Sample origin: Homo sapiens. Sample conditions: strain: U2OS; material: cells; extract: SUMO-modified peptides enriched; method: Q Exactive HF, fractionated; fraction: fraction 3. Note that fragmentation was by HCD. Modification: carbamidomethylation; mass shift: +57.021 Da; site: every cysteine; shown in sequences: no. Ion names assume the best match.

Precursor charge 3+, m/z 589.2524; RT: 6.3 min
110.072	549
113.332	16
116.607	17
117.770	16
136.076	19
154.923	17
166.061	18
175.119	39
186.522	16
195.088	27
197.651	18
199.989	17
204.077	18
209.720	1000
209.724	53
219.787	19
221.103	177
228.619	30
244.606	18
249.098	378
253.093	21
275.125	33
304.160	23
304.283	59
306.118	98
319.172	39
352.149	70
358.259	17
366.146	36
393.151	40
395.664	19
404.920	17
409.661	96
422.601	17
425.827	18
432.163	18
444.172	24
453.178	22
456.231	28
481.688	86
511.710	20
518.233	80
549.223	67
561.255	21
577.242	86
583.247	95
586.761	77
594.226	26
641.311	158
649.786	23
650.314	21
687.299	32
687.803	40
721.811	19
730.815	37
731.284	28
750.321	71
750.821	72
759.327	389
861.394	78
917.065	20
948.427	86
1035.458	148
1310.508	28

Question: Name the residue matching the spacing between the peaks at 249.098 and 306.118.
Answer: For a gap of 57.020, the match is glycine (G), with residue mass 57.021.

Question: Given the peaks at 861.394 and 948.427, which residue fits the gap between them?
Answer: That is a gap of 87.033, so it matches serine (S) (residue mass 87.032).

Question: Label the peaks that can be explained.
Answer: 110.072 = H immonium | 759.327 = y16^2 | 249.098 = b2 | 221.103 = a2 | 641.311 = y6 | 1035.458 = y10 | 306.118 = b3 | 409.661 = b9^2 | 583.247 = precursor-H2O^3 | 948.427 = y9 | 481.688 = b11^2 | 518.233 = y10^2 | 861.394 = y8 | 586.761 = y11^2 | 750.821 = y16-H2O^2 isotope | 750.321 = y16-H2O^2 | 687.803 = y14^2 isotope | 393.151 = b4 | 319.172 = y3 | 175.119 = y1 | 730.815 = y15^2 | 366.146 = b8^2 | 687.299 = y14^2 | 228.619 = y4^2 | 731.284 = b8 | 1310.508 = b14 | 456.231 = y4 | 195.088 = int(HG) | 594.226 = b7 | 444.172 = b10-H2O^2 | 649.786 = y13-H2O^2 | 453.178 = b10^2 | 721.811 = y15-H2O^2 | 136.076 = Y immonium | 432.163 = b5-H2O

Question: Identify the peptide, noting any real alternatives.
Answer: [Gln->pyro-Glu]-QHGSGSGHSSGYGQHGSR - confident